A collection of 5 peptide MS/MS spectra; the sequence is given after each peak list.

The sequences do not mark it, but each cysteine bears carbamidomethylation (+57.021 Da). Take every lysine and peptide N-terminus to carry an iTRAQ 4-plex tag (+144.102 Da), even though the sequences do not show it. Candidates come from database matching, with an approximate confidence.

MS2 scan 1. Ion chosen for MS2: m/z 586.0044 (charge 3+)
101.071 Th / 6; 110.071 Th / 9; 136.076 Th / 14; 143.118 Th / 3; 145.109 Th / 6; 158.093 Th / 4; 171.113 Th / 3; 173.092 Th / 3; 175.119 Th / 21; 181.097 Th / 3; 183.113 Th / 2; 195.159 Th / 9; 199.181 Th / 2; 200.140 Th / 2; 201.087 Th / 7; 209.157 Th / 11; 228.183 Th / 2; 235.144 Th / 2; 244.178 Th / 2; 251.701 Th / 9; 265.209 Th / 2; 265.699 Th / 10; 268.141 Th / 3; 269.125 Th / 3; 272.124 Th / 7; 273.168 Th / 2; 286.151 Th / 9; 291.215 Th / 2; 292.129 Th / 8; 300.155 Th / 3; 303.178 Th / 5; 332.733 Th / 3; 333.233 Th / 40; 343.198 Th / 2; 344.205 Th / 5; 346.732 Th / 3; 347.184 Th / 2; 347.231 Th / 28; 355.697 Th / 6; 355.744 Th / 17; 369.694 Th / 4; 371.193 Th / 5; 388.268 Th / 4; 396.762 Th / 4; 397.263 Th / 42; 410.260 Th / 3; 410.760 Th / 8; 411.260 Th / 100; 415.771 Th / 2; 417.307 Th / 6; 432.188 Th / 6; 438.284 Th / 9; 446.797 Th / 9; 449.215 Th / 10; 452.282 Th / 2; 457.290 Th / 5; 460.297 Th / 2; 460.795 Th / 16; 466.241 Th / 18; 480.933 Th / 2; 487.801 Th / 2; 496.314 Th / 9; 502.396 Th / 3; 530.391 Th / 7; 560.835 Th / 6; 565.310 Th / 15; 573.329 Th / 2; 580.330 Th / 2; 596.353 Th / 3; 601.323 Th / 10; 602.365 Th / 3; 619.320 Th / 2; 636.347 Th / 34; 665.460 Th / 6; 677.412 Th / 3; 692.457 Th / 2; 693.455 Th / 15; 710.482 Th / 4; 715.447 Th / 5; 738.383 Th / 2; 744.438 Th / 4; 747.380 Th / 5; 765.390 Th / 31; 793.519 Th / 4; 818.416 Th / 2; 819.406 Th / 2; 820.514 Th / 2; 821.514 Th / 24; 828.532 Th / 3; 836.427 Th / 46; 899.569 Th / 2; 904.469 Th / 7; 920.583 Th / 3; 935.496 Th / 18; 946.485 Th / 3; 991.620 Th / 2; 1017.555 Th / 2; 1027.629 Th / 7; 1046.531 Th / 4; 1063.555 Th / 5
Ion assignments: 175.119: y1 | 303.178: y2 | 466.241: y3 | 565.310: y4 | 636.347: y5 | 765.390: y6 | 836.427: y7 | 935.496: y8 | 1063.555: y9 | 417.307: b1 | 209.157: b1(2+) | 530.391: b2 | 265.699: b2(2+) | 693.455: b3 | 347.231: b3(2+) | 821.514: b4 | 411.260: b4(2+) | 920.583: b5 | 460.795: b5(2+) | 991.620: b6 | 496.314: b6(2+) | 560.835: b7(2+) | 596.353: b8(2+) | 158.093: y1-17 | 286.151: y2-17 | 449.215: y3-17 | 619.320: y5-17 | 747.380: y6-18 | 818.416: y7-18 | 819.406: y7-17 | 1046.531: y9-17 | 452.282: b5-17(2+) | 487.801: b6-17(2+) | 502.396: a2 | 665.460: a3 | 793.519: a4 | 580.330: prec-17(3+) | 143.118: internal-VA-28 | 171.113: internal-VA | 173.092: internal-AE-28 | 201.087: internal-AE | 272.124: internal-AEA | 292.129: internal-YQ | 300.155: internal-VAE | 371.193: internal-VAEA | 101.071: Q immonium | 136.076: Y immonium | 145.109: tag ion
Rank 1: KLYQVAEAVYQR [99%]
Precursor mass error: -0.5 ppm | Order not fixed by the main ion series: none

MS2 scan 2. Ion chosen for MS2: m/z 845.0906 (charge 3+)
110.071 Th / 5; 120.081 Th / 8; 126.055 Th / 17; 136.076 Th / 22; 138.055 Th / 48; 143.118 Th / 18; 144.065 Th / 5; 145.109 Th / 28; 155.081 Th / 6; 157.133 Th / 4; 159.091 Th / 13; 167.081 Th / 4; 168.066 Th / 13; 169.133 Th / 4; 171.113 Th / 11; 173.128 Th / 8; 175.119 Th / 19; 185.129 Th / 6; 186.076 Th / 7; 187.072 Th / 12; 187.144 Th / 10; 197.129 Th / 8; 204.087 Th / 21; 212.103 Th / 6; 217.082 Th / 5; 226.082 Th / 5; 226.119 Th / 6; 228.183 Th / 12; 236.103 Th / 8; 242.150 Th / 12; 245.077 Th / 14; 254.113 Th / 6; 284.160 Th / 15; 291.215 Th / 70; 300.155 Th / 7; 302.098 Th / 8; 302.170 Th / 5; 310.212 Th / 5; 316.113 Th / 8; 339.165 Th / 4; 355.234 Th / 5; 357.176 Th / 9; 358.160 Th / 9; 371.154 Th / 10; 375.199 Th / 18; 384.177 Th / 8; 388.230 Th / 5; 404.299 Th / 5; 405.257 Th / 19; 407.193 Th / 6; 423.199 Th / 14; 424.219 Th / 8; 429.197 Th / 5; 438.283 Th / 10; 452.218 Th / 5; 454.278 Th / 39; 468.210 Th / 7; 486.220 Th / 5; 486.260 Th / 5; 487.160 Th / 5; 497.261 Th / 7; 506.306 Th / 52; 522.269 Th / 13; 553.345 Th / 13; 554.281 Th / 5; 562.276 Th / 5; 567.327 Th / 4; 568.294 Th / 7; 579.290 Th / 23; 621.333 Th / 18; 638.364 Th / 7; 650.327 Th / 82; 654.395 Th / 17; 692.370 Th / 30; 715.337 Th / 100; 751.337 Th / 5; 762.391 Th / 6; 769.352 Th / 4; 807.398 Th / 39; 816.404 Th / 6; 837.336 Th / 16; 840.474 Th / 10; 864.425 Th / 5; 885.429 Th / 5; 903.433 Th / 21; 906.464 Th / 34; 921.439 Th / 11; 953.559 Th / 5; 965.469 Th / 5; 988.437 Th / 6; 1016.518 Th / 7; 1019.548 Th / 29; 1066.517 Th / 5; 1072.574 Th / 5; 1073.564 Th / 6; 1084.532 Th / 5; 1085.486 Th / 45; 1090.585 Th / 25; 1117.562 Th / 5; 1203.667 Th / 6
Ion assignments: 175.119: y1 | 375.199: y3 | 715.337: y6 | 988.437: y9 | 1085.486: y10 | 423.199: b2 | 522.269: b3 | 579.290: b4 | 650.327: b5 | 921.439: b8 | 885.429: y17-17(2+) | 816.404: b7-18 | 903.433: b8-18 | 1016.518: b9-18 | 1117.562: b10-18 | 226.119: internal-GAP | 284.160: internal-SIT-18 | 302.170: internal-SIT | 316.113: internal-DAE | 371.154: internal-PGTD | 468.210: internal-PGTDP | 136.076: Y immonium | 145.109: tag ion
Rank 1: YDVGAPSSITISLPGTDPQDAER [90%]
Precursor mass error: +1.3 ppm | Order not fixed by the main ion series: Y1-D2, P6-S8, I9-L13, G15-D17, P18-D20, A21-E22

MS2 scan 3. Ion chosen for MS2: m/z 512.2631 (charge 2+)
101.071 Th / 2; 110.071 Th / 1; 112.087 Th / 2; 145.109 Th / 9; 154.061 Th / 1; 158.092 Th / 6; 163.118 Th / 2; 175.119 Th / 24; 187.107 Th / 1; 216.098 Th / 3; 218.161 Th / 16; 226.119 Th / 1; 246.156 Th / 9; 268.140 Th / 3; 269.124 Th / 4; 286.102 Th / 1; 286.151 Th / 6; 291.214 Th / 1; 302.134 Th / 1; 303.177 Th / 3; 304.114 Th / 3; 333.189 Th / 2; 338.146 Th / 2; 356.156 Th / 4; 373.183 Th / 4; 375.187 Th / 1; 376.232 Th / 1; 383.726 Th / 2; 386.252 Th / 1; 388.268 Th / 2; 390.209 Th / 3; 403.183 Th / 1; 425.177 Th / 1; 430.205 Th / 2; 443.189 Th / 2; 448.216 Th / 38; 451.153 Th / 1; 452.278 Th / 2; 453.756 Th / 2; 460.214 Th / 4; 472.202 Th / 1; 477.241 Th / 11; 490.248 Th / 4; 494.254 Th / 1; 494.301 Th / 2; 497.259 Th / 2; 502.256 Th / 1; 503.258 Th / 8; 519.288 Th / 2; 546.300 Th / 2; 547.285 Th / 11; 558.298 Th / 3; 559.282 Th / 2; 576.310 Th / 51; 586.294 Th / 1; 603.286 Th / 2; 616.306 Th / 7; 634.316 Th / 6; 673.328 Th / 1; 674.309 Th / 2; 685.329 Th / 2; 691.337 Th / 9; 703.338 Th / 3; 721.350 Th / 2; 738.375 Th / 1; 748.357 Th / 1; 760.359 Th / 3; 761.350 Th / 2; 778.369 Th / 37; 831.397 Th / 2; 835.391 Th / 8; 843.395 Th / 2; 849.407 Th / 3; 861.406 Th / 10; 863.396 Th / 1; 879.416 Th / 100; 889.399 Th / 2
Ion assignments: 175.119: y1 | 303.177: y2 | 390.209: y3 | 477.241: y4 | 576.310: y5 | 691.337: y6 | 778.369: y7 | 246.156: b1 | 333.189: b2 | 448.216: b3 | 547.285: b4 | 634.316: b5 | 721.350: b6 | 849.407: b7 | 158.092: y1-17 | 286.151: y2-17 | 373.183: y3-17 | 460.214: y4-17 | 558.298: y5-18 | 559.282: y5-17 | 673.328: y6-18 | 674.309: y6-17 | 760.359: y7-18 | 761.350: y7-17 | 430.205: b3-18 | 616.306: b5-18 | 703.338: b6-18 | 831.397: b7-18 | 218.161: a1 | 519.288: a4 | 503.258: prec-18(2+) | 187.107: internal-VS | 216.098: internal-SQ | 302.134: internal-SDV | 101.071: Q immonium | 112.087: R-17 immonium | 145.109: tag ion
Rank 1: TSDVSSQR [99%]
Precursor mass error: +0.2 ppm | Order not fixed by the main ion series: none

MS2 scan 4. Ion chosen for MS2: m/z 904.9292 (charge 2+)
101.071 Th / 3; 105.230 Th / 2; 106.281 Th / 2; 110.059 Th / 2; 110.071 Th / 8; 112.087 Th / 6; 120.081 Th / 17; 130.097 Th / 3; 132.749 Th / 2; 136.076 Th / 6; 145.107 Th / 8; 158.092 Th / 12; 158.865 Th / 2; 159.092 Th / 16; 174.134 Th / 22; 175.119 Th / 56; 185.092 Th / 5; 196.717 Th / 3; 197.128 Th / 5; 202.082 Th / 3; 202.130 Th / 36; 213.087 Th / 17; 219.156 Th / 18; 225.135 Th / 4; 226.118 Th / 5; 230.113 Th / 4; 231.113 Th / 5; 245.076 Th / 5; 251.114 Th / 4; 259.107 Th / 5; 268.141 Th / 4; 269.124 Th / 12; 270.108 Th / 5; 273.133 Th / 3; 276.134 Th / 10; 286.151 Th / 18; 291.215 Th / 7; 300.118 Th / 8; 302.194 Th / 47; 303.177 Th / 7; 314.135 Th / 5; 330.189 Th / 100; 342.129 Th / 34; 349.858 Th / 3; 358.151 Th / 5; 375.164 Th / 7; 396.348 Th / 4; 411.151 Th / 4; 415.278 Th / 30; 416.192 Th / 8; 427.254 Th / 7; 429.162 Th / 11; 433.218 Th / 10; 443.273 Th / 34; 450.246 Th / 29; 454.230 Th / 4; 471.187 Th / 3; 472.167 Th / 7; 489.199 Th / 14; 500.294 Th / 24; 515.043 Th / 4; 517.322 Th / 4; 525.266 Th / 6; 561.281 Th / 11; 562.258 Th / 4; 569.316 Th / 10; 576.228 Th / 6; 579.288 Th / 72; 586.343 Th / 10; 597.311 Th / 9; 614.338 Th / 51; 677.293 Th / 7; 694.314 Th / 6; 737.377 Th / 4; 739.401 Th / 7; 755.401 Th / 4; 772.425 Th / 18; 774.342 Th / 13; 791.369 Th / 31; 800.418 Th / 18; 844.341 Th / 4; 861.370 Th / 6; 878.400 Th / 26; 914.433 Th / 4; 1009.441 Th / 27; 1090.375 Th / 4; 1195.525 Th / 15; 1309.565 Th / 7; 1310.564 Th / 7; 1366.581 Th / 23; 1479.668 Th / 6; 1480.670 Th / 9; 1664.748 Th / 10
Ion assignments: 175.119: y1 | 303.177: y2 | 450.246: y3 | 579.288: y4 | 694.314: y5 | 791.369: y6 | 878.400: y7 | 1009.441: y8 | 1195.525: y9 | 1309.565: y10 | 1366.581: y11 | 1479.668: y12 | 202.130: b1 | 330.189: b2 | 443.273: b3 | 500.294: b4 | 614.338: b5 | 800.418: b6 | 158.092: y1-17 | 286.151: y2-17 | 433.218: y3-17 | 561.281: y4-18 | 562.258: y4-17 | 677.293: y5-17 | 774.342: y6-17 | 861.370: y7-17 | 597.311: b5-17 | 914.433: b7-17 | 174.134: a1 | 302.194: a2 | 415.278: a3 | 586.343: a5 | 772.425: a6 | 185.092: internal-SP | 213.087: internal-PD | 245.076: internal-DE | 276.134: internal-FQ | 300.118: internal-SPD | 342.129: internal-PDE | 358.151: internal-GNW | 429.162: internal-SPDE | 489.199: internal-PDEF | 101.071: Q immonium | 112.087: R-17 immonium | 120.081: F immonium | 159.092: W immonium | 1310.564: y10 M+1 | 1480.670: y12 M+1
Rank 1: GQLGNWMSPDEFQR [99%]
Precursor mass error: +0.3 ppm | Order not fixed by the main ion series: none

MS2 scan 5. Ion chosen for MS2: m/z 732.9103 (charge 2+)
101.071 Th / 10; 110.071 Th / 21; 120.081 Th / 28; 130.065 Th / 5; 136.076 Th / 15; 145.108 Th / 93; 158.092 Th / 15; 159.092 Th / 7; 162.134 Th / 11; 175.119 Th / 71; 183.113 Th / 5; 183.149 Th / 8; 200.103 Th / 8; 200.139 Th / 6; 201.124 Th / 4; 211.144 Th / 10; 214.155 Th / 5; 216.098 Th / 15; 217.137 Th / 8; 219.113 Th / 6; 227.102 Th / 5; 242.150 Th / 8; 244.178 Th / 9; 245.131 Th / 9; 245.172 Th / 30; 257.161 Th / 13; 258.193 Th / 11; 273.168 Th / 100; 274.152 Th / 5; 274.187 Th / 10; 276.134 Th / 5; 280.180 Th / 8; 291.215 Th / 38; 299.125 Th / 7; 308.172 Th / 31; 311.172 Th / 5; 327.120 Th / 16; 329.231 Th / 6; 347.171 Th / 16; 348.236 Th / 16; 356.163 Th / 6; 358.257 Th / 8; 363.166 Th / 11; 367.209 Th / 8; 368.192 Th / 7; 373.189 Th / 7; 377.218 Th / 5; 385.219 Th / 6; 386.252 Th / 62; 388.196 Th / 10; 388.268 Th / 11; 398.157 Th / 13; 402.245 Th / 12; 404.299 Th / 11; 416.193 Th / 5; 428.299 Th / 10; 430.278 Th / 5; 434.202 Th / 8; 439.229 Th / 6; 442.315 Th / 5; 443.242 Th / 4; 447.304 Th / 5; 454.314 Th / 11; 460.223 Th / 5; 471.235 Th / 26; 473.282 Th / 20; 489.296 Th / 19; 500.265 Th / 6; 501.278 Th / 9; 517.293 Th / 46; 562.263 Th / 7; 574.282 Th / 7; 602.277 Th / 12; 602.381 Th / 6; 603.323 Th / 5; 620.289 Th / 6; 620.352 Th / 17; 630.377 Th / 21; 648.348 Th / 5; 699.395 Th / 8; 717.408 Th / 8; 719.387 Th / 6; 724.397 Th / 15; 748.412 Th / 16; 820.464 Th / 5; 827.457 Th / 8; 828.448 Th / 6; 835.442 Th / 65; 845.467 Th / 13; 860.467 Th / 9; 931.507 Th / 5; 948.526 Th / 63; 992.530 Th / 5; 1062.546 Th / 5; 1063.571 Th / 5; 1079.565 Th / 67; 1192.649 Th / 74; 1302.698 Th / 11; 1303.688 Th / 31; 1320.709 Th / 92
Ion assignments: 175.119: y1 | 274.187: y2 | 402.245: y3 | 473.282: y4 | 620.352: y5 | 748.412: y6 | 835.442: y7 | 948.526: y8 | 1079.565: y9 | 1192.649: y10 | 273.168: b1 | 386.252: b2 | 517.293: b3 | 630.377: b4 | 717.408: b5 | 845.467: b6 | 992.530: b7 | 1063.571: b8 | 158.092: y1-17 | 257.161: y2-17 | 385.219: y3-17 | 603.323: y5-17 | 931.507: y8-17 | 1062.546: y9-17 | 500.265: b3-17 | 699.395: b5-18 | 827.457: b6-18 | 828.448: b6-17 | 245.172: a1 | 358.257: a2 | 489.296: a3 | 602.381: a4 | 724.397: prec-17(2+) | 183.113: internal-LS-18 | 200.103: internal-AQ | 201.124: internal-LS | 216.098: internal-SQ | 217.137: internal-LM-28 | 219.113: internal-FA | 245.131: internal-LM | 276.134: internal-QF | 347.171: internal-QFA | 363.166: internal-SQF | 434.202: internal-SQFA | 460.223: internal-MLSQ | 101.071: Q immonium | 120.081: F immonium | 145.108: tag ion
Rank 1: QLMLSQFAQVR [99%]
Precursor mass error: +1.4 ppm | Order not fixed by the main ion series: none

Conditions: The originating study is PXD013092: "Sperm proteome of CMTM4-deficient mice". The biological material was derived from Mus musculus. Conditions of this sample: material: sperm; itraq mix: Cmtm4 knockout and wild type. The sample was digested using trypsin. Acquisition was done on Q Exactive.